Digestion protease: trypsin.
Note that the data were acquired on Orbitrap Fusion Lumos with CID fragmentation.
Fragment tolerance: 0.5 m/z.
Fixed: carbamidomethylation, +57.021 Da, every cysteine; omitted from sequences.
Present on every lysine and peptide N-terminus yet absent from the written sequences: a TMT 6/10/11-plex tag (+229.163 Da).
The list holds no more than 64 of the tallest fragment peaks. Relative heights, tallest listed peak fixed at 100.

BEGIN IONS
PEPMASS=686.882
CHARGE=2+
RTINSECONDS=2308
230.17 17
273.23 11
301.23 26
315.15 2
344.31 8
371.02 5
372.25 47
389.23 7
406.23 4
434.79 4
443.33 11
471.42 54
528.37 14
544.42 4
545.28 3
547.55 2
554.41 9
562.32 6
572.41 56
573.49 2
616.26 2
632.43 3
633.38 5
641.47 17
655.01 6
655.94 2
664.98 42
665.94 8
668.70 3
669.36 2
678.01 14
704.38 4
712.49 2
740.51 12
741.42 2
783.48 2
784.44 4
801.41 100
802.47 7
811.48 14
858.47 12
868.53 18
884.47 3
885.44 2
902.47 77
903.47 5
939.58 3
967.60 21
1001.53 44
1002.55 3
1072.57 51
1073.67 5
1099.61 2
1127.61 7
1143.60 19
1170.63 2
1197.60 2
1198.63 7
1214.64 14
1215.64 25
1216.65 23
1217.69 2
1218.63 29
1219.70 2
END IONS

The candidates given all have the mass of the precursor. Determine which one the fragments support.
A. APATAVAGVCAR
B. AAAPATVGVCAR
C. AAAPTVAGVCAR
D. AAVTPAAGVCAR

D: AAVTPAAGVCAR. b and y ions matched to peaks: 12 for A, 13 for B, 15 for C and 19 for D.

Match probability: 0.99
Ion assignments: y3 = 406.23, y5 = 562.32, y6 = 633.38, y7 = 704.38, y8 = 801.41, y9 = 902.47, y10 = 1001.53, y11 = 1072.57, b1 = 301.23, b2 = 372.25, b3 = 471.42, b4 = 572.41, b5 = 669.36, b6 = 740.51, b7 = 811.48, b8 = 868.53, b9 = 967.60, b10 = 1127.61, b11 = 1198.63, y3-NH3 = 389.23, y6-NH3 = 616.26, y8-NH3 = 784.44, y9-H2O = 884.47, b4-H2O = 554.41, a1 = 273.23, a2 = 344.31, a3 = 443.33, a4 = 544.42, a5 = 641.47, a9 = 939.58, parent-H2O++ = 678.01, b4 M+1 = 573.49, b6 M+1 = 741.42, y8 M+1 = 802.47, y9 M+1 = 903.47, y10 M+1 = 1002.55, y11 M+1 = 1073.67